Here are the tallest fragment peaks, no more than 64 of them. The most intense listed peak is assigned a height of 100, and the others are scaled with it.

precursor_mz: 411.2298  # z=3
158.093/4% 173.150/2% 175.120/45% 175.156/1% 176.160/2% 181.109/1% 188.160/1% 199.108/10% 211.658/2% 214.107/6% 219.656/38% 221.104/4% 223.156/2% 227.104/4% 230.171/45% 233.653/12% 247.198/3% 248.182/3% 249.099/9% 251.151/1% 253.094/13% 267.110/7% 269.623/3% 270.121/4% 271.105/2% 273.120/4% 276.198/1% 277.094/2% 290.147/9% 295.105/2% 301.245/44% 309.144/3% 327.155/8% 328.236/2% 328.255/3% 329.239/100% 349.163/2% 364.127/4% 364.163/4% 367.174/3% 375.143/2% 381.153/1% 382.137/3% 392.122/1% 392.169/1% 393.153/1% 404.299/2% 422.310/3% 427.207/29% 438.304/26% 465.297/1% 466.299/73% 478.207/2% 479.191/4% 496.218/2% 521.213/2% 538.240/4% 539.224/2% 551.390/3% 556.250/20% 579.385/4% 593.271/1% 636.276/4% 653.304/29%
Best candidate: [TMT6plex]-VHLPEHDR
Match probability: 99%
Modified residues: a TMT 6/10/11-plex tag on the N-terminus; Monoisotopic mass: 1230.6672 Da; Precursor mass error: +0.3 ppm; Bond coverage: 7 of 7; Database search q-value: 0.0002; Observed mass: 1230.668 Da; Order taken from the database: none
Peak labels: y1-NH3 158.093; y1 175.120; internal-PE-CO 199.108; y3++ 214.107; internal-HL-CO 223.156; internal-PE 227.104; tag ion 230.171; b2++ 233.653; internal-EH-H2O 249.099; internal-HL 251.151; internal-HD 253.094; internal-EH 267.110; y4-H2O++ 269.623; y2-NH3 273.120; y2 290.147; a1 301.245; y5++ 327.155; b1 329.239; internal-EHD-H2O 364.127; internal-PEH 364.163; internal-EHD 382.137; y3 427.207; a2 438.304; b2 466.299; internal-PEHD 479.191; y4-H2O 538.240; y4-NH3 539.224; a3 551.390; y4 556.250; b3 579.385; y5-NH3 636.276; y5 653.304

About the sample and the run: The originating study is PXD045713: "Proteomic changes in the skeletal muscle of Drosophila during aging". The sample originates from Drosophila melanogaster. Experimental condition: run type: fraction series; strain: w1118; material: thorax (skeletal muscle), male; mixed conditions: age 1 week and 8 weeks; fraction: 13. enzyme=trypsin. Spectra were acquired by HCD fragmentation; the instrument was Orbitrap Fusion.